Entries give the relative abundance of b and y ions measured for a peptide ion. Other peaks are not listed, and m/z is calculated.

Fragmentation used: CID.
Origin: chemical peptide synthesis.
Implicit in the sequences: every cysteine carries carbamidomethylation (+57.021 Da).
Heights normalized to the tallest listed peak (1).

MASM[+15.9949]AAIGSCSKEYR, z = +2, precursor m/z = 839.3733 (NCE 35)
290.117 / 0.03 "b_3"
338.182 / 0.17 "y_2"
437.152 / 0.02 "b_4"
465.211 / 0.01 "y_7^2"
467.225 / 0.06 "y_3"
508.189 / 0.03 "b_5"
550.264 / 0.04 "y_9^2"
579.227 / 0.08 "b_6"
585.782 / 0.02 "y_10^2"
595.320 / 0.04 "y_4"
606.265 / 0.02 "b_12^2"
621.301 / 0.03 "y_11^2"
682.352 / 0.08 "y_5"
692.311 / 0.07 "b_7"
694.818 / 0.09 "y_12^2"
738.334 / 0.20 "y_13^2"
749.332 / 0.05 "b_8"
752.317 / 0.02 "b_14^2"
773.853 / 0.02 "y_14^2"
842.383 / 0.01 "y_6"
929.415 / 0.13 "y_7"
986.436 / 1.00 "y_8"
996.395 / 0.01 "b_10"
1083.427 / 0.01 "b_11"
1099.520 / 0.33 "y_9"
1170.557 / 0.21 "y_10"
1211.522 / 0.02 "b_12"
1241.594 / 0.12 "y_11"
1340.564 / 0.11 "b_13"
1475.662 / 0.03 "y_13"
1503.628 / 0.03 "b_14"

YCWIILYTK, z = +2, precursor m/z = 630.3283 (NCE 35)
248.160 / 0.03 "y_2"
319.200 / 0.01 "y_5^2"
324.101 / 0.31 "b_2"
411.224 / 0.14 "y_3"
468.781 / 0.01 "y_7^2"
510.181 / 0.12 "b_3"
524.308 / 0.14 "y_4"
548.797 / 0.04 "y_8^2"
623.265 / 0.03 "b_4"
637.392 / 0.13 "y_5"
736.349 / 0.08 "b_5"
750.476 / 0.23 "y_6"
849.433 / 0.10 "b_6"
936.555 / 1.00 "y_7"
1012.496 / 0.06 "b_7"
1096.586 / 0.03 "y_8"
1113.544 / 0.02 "b_8"

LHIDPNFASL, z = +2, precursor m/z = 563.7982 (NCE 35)
219.134 / 0.36 "y_2"
251.150 / 0.04 "b_2"
290.171 / 0.07 "y_3"
345.682 / 0.01 "b_6^2"
364.234 / 0.05 "b_3"
419.216 / 0.17 "b_7^2"
437.239 / 0.04 "y_4"
454.735 / 0.42 "b_8^2"
479.261 / 0.13 "b_4"
498.251 / 1.00 "b_9^2"
507.256 / 0.02 "y_9^2"
551.282 / 0.01 "y_5"
576.314 / 0.01 "b_5"
648.335 / 0.10 "y_6"
690.357 / 0.09 "b_6"
763.362 / 0.04 "y_7"
837.425 / 0.23 "b_7"
876.446 / 0.01 "y_8"
908.462 / 0.71 "b_8"
995.495 / 0.12 "b_9"
1013.505 / 0.01 "y_9"

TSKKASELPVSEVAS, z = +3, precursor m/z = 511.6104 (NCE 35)
159.095 / 0.03 "b_3^2"
177.087 / 0.02 "y_2"
189.087 / 0.01 "b_2"
223.142 / 0.01 "b_4^2"
276.155 / 0.01 "y_3"
302.177 / 0.01 "b_6^2"
317.182 / 0.01 "b_3"
366.698 / 0.01 "b_7^2"
405.198 / 0.01 "y_4"
423.240 / 0.07 "b_8^2"
471.766 / 0.01 "b_9^2"
492.230 / 0.01 "y_5"
516.314 / 0.01 "b_5"
521.301 / 0.03 "b_10^2"
564.817 / 0.01 "b_11^2"
591.298 / 0.01 "y_6"
603.346 / 0.01 "b_6"
629.338 / 0.21 "b_12^2"
678.872 / 0.43 "b_13^2"
688.351 / 0.01 "y_7"
714.391 / 1.00 "b_14^2"
732.389 / 0.01 "b_7"
801.435 / 0.01 "y_8"
845.473 / 0.04 "b_8"
930.478 / 0.01 "y_9"
942.525 / 0.01 "b_9"
1041.594 / 0.01 "b_10"

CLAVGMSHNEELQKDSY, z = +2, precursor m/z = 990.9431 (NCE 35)
345.159 / 0.53 "b_3"
384.140 / 0.07 "y_3"
444.228 / 0.17 "b_4"
501.249 / 0.05 "b_5"
512.235 / 0.58 "y_4"
550.237 / 0.04 "b_10^2"
614.758 / 0.11 "b_11^2"
631.786 / 0.04 "y_10^2"
632.289 / 0.07 "b_6"
640.294 / 0.24 "y_5"
671.300 / 0.01 "b_12^2"
675.302 / 0.06 "y_11^2"
719.321 / 0.08 "b_7"
735.329 / 0.19 "b_13^2"
740.822 / 0.06 "y_12^2"
753.378 / 0.38 "y_6"
769.333 / 0.25 "y_13^2"
799.377 / 0.08 "b_14^2"
818.867 / 0.40 "y_14^2"
854.386 / 0.64 "y_15^2"
856.890 / 1.00 "b_15^2"
882.420 / 0.38 "y_7"
910.928 / 0.09 "y_16^2"
970.423 / 0.15 "b_9"
1011.463 / 0.09 "y_8"
1099.466 / 0.43 "b_10"
1125.506 / 0.37 "y_9"
1228.509 / 0.74 "b_11"
1262.565 / 0.34 "y_10"
1341.593 / 0.93 "b_12"
1349.597 / 0.52 "y_11"
1469.651 / 0.86 "b_13"
1480.637 / 0.16 "y_12"
1537.659 / 0.90 "y_13"
1597.746 / 0.06 "b_14"
1636.727 / 0.17 "y_14"
1707.764 / 0.07 "y_15"

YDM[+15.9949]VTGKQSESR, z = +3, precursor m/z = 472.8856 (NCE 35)
175.119 / 0.01 "y_1"
239.616 / 0.01 "y_4^2"
262.151 / 0.16 "y_2"
279.098 / 0.18 "b_2"
303.646 / 0.05 "y_5^2"
367.693 / 0.04 "y_6^2"
391.194 / 0.09 "y_3"
396.204 / 0.20 "y_7^2"
406.186 / 0.05 "b_7^2"
426.133 / 0.20 "b_3"
446.728 / 0.64 "y_8^2"
470.216 / 0.01 "b_8^2"
478.226 / 0.17 "y_4"
496.262 / 0.49 "y_9^2"
513.732 / 0.01 "b_9^2"
525.201 / 0.09 "b_4"
569.780 / 0.72 "y_10^2"
578.253 / 0.05 "b_10^2"
606.284 / 0.16 "y_5"
621.769 / 0.02 "b_11^2"
626.249 / 0.06 "b_5"
627.293 / 1.00 "y_11^2"
683.271 / 0.03 "b_6"
734.379 / 0.01 "y_6"
791.401 / 0.01 "y_7"
811.365 / 0.06 "b_7"
892.448 / 0.01 "y_8"
939.424 / 0.01 "b_8"
991.517 / 0.01 "y_9"
1138.552 / 0.01 "y_10"
1155.499 / 0.01 "b_10"

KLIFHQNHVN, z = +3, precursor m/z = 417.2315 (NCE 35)
133.061 / 0.32 "y_1"
178.139 / 0.01 "b_3^2"
185.098 / 0.01 "y_3^2"
232.129 / 0.22 "y_2"
242.119 / 0.02 "y_4^2"
242.186 / 0.02 "b_2"
306.148 / 0.13 "y_5^2"
320.202 / 0.17 "b_5^2"
355.270 / 0.02 "b_3"
369.188 / 0.03 "y_3"
374.678 / 0.11 "y_6^2"
384.232 / 0.09 "b_6^2"
441.253 / 0.01 "b_7^2"
448.212 / 0.19 "y_7^2"
483.231 / 0.11 "y_4"
502.339 / 0.20 "b_4"
504.754 / 0.52 "y_8^2"
509.783 / 0.62 "b_8^2"
559.317 / 0.69 "b_9^2"
561.296 / 1.00 "y_9^2"
611.290 / 0.17 "y_5"
639.398 / 0.06 "b_5"
748.349 / 0.03 "y_6"
767.456 / 0.01 "b_6"
881.499 / 0.01 "b_7"
895.417 / 0.03 "y_7"
1008.501 / 0.01 "y_8"
1018.558 / 0.01 "b_8"

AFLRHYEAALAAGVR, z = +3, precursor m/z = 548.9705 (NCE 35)
166.108 / 0.01 "y_3^2"
175.119 / 0.02 "y_1"
201.627 / 0.01 "y_4^2"
219.113 / 0.01 "b_2"
237.145 / 0.01 "y_5^2"
274.187 / 0.03 "y_2"
293.687 / 0.02 "y_6^2"
313.182 / 0.01 "b_5^2"
329.206 / 0.01 "y_7^2"
331.209 / 0.19 "y_3"
332.197 / 0.03 "b_3"
394.714 / 0.09 "b_6^2"
402.246 / 0.37 "y_4"
429.246 / 0.01 "y_9^2"
459.235 / 0.33 "b_7^2"
473.283 / 0.59 "y_5"
488.298 / 0.02 "b_4"
494.754 / 0.47 "b_8^2"
510.777 / 0.03 "y_10^2"
530.272 / 1.00 "b_9^2"
579.307 / 0.02 "y_11^2"
586.367 / 0.60 "y_6"
586.814 / 0.60 "b_10^2"
622.333 / 0.23 "b_11^2"
625.357 / 0.10 "b_5"
657.357 / 0.32 "y_12^2"
657.404 / 0.32 "y_7"
657.851 / 0.32 "b_12^2"
686.362 / 0.06 "b_13^2"
713.899 / 0.13 "y_13^2"
728.441 / 0.19 "y_8"
735.896 / 0.02 "b_14^2"
787.434 / 0.01 "y_14^2"
788.420 / 0.03 "b_6"
857.484 / 0.05 "y_9"
917.463 / 0.02 "b_7"
988.500 / 0.01 "b_8"
1020.547 / 0.01 "y_10"
1059.537 / 0.03 "b_9"
1157.606 / 0.01 "y_11"
1172.621 / 0.01 "b_10"
1371.717 / 0.01 "b_13"

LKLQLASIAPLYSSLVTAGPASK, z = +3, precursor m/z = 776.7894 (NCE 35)
234.145 / 0.03 "y_2"
242.168 / 0.01 "b_4^2"
242.186 / 0.01 "b_2"
305.182 / 0.01 "y_3"
316.174 / 0.01 "y_7^2"
355.270 / 0.02 "b_3"
365.708 / 0.01 "y_8^2"
377.745 / 0.01 "b_7^2"
402.235 / 0.47 "y_4"
422.250 / 0.01 "y_9^2"
434.287 / 0.01 "b_8^2"
459.256 / 1.00 "y_5"
483.329 / 0.03 "b_4"
509.282 / 0.01 "y_11^2"
518.332 / 0.01 "b_10^2"
530.293 / 0.36 "y_6"
574.874 / 0.03 "b_11^2"
590.814 / 0.04 "y_12^2"
596.413 / 0.02 "b_5"
631.341 / 0.58 "y_7"
647.356 / 0.02 "y_13^2"
656.405 / 0.03 "b_12^2"
667.450 / 0.06 "b_6"
695.882 / 0.15 "y_14^2"
699.921 / 0.04 "b_13^2"
730.409 / 0.68 "y_8"
731.401 / 0.33 "y_15^2"
743.437 / 0.10 "b_14^2"
754.482 / 0.06 "b_7"
799.979 / 0.17 "b_15^2"
831.459 / 0.09 "y_17^2"
843.493 / 0.15 "y_9"
849.514 / 0.34 "b_16^2"
866.978 / 0.02 "y_18^2"
867.566 / 0.06 "b_8"
900.037 / 0.27 "b_17^2"
923.520 / 0.02 "y_19^2"
930.525 / 0.07 "y_10"
935.556 / 0.40 "b_18^2"
938.603 / 0.15 "b_9"
964.067 / 0.44 "b_19^2"
987.549 / 0.01 "y_20^2"
1017.557 / 0.09 "y_11"
1035.656 / 0.02 "b_10"
1044.091 / 0.04 "y_21^2"
1048.112 / 0.04 "b_21^2"
1091.628 / 0.12 "b_22^2"
1108.138 / 0.01 "y_22^2"
1148.740 / 0.03 "b_11"
1180.621 / 0.03 "y_12"
1293.705 / 0.01 "y_13"
1311.803 / 0.02 "b_12"
1390.758 / 0.02 "y_14"
1398.836 / 0.01 "b_13"
1485.868 / 0.01 "b_14"
1799.068 / 0.01 "b_17"

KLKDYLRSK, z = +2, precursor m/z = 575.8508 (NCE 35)
234.145 / 0.01 "y_2"
242.186 / 0.05 "b_2"
243.158 / 0.01 "b_4^2"
252.169 / 0.01 "y_4^2"
370.281 / 0.05 "b_3"
381.231 / 0.01 "b_6^2"
390.246 / 0.03 "y_3"
391.214 / 0.03 "y_6^2"
455.261 / 0.17 "y_7^2"
459.282 / 0.05 "b_7^2"
485.308 / 0.07 "b_4"
502.798 / 0.07 "b_8^2"
503.330 / 0.17 "y_4"
511.803 / 1.00 "y_8^2"
648.372 / 0.04 "b_5"
666.393 / 0.26 "y_5"
761.456 / 0.02 "b_6"
781.420 / 0.32 "y_6"
909.515 / 0.20 "y_7"
917.557 / 0.03 "b_7"
1004.589 / 0.03 "b_8"
1022.599 / 0.14 "y_8"

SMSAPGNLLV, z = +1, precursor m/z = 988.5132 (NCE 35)
306.112 / 0.01 "b_3"
344.254 / 0.01 "y_3"
458.297 / 0.01 "y_4"
474.202 / 0.01 "b_5"
515.319 / 0.04 "y_5"
531.223 / 0.01 "b_6"
612.372 / 1.00 "y_6"
645.266 / 0.03 "b_7"
683.409 / 0.17 "y_7"
758.350 / 0.21 "b_8"
770.441 / 0.09 "y_8"
871.434 / 0.43 "b_9"
901.481 / 0.03 "y_9"

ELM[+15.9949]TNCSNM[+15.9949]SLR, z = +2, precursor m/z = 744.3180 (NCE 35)
243.134 / 0.01 "b_2"
288.203 / 0.01 "y_2"
362.176 / 0.01 "y_6^2"
375.235 / 0.14 "y_3"
390.169 / 0.01 "b_3"
442.192 / 0.01 "y_7^2"
491.217 / 0.01 "b_4"
499.213 / 0.01 "y_8^2"
522.270 / 0.01 "y_4"
605.260 / 0.02 "b_5"
623.255 / 0.02 "y_10^2"
636.313 / 1.00 "y_5"
723.345 / 0.02 "y_6"
765.291 / 0.01 "b_6"
852.323 / 0.01 "b_7"
883.376 / 0.01 "y_7"
966.366 / 0.05 "b_8"
1098.467 / 0.01 "y_9"
1113.401 / 0.08 "b_9"
1245.502 / 0.01 "y_10"
1358.586 / 0.01 "y_11"

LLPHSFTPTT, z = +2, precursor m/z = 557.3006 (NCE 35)
221.113 / 0.02 "y_2"
227.175 / 0.20 "b_2"
318.166 / 0.53 "y_3"
324.228 / 0.01 "b_3"
348.197 / 0.01 "b_6^2"
398.721 / 0.01 "b_7^2"
419.214 / 0.18 "y_4"
444.217 / 0.29 "y_8^2"
447.248 / 0.07 "b_8^2"
461.287 / 0.05 "b_4"
497.771 / 0.70 "b_9^2"
500.759 / 0.02 "y_9^2"
548.319 / 0.82 "b_5"
566.282 / 0.01 "y_5"
653.314 / 0.03 "y_6"
695.388 / 0.18 "b_6"
790.373 / 0.01 "y_7"
796.435 / 1.00 "b_7"
887.426 / 0.91 "y_8"
893.488 / 0.02 "b_8"
994.536 / 0.14 "b_9"
1000.510 / 0.01 "y_9"